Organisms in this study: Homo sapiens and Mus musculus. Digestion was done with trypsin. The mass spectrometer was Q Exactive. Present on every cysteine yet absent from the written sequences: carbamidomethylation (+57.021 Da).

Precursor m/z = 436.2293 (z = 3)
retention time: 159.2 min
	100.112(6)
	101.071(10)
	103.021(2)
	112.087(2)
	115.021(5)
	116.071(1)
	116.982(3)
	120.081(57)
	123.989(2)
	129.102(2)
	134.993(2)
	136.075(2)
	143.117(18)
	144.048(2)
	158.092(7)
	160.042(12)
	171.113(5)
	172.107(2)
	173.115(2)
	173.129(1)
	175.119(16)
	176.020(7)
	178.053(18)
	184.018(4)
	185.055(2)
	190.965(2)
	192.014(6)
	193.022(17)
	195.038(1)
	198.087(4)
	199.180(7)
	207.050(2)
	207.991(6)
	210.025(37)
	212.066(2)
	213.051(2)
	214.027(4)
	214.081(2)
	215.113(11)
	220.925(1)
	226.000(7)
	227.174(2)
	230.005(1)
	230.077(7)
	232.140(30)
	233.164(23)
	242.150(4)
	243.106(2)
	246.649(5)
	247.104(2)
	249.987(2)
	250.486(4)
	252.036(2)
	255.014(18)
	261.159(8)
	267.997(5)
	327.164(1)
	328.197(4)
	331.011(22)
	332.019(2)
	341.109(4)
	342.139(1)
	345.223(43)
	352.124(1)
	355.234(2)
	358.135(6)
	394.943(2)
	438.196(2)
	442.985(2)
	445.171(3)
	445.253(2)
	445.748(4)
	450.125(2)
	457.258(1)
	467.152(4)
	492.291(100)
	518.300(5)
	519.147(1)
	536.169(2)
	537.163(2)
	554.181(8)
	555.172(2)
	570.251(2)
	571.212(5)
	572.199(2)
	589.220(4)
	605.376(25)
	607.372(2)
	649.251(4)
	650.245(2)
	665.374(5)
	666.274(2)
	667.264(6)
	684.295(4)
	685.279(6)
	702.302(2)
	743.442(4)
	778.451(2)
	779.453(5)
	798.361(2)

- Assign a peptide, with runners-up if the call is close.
  DNQSGSLLFIGR
Estimated probability: 99%

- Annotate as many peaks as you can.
  y4 = 492.291 | Imm-F = 120.081 | y3 = 345.223 | y2 = 232.140 | y5 = 605.376 | int(LF-CO) = 233.164 | int(IG-CO) = 143.117 | y1 = 175.119 | y2-NH3 = 215.113 | Imm-Q = 101.071 | int(LF) = 261.159 | int(LL-CO) = 199.180 | b2 = 230.077 | y1-NH3 = 158.092 | b3 = 358.135 | b7-NH3 = 685.279 | int(IG) = 171.113 | b6-H2O = 571.212 | y4^2 = 246.649 | b3-NH3 = 341.109 | y3-NH3 = 328.197 | b6 = 589.220 | b7-H2O = 684.295 | b4 = 445.171 | int(LL) = 227.174 | b7 = 702.302 | b8-NH3 = 798.361 | b6-NH3 = 572.199 | int(NQ) = 243.106 | y3^2 = 173.115 | b2-NH3 = 213.051 | Imm-R-NH3 = 112.087 | b2-H2O = 212.066

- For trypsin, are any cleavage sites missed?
  Count: 0.

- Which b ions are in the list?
  b2, b3, b4, b6 and b7.